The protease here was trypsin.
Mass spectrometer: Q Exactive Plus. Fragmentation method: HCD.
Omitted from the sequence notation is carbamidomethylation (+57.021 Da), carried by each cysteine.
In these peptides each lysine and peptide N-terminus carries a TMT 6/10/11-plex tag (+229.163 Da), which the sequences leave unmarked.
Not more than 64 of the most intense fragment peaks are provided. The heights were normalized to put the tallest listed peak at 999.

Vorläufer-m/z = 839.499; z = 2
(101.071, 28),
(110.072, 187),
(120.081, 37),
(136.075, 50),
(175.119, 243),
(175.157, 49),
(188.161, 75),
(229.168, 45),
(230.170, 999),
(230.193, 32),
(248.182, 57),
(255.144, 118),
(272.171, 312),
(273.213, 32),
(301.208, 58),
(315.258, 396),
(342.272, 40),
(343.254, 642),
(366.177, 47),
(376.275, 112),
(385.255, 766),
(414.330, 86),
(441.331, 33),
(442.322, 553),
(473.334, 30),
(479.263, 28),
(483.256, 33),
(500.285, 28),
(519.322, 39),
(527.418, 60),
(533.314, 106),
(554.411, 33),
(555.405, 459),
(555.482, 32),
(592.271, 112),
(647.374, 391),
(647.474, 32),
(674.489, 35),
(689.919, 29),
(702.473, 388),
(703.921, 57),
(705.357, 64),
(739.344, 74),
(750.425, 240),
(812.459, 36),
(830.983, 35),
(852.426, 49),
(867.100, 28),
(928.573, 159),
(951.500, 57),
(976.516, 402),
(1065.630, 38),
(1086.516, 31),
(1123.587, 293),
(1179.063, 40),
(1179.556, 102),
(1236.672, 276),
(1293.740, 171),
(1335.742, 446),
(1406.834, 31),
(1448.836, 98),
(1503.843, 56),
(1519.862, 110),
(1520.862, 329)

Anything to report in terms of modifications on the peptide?
No modifications to list.

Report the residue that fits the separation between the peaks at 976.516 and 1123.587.
For a gap of 147.071, the match is phenylalanine (F), with residue mass 147.068.

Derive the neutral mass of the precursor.
A neutral mass of 1676.983 Da follows from (m/z − 1.00728) × 2.

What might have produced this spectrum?
IVIFPEHLDIPR
Match confidence: 99%
Not ruled out: -

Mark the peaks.
230.170 intact tag, 385.255 y3, 343.254 b1, 442.322 b2, 555.405 b3, 1335.742 y11, 976.516 y8, 315.258 a1, 647.374 b9++, 702.473 b4, 272.171 y2, 1123.587 y9, 1236.672 y10, 175.119 y1, 750.425 y6, 110.072 immonium H, 1293.740 b9, 928.573 b6, 255.144 y2-NH3, 592.271 PEHLD internal, 533.314 b7++, 414.330 a2, 705.357 PEHLDI internal, 703.921 b10++, 366.177 HLD internal, 1065.630 b7, 120.081 immonium F, 830.983 precursor-NH3++, 483.256 y4-NH3, 1406.834 b10, 479.263 HLDI internal, 500.285 y4

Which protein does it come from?
Ubiquitin carboxyl-terminal hydrolase (USP5, A0A8V0ZUX9), residues 121 to 132.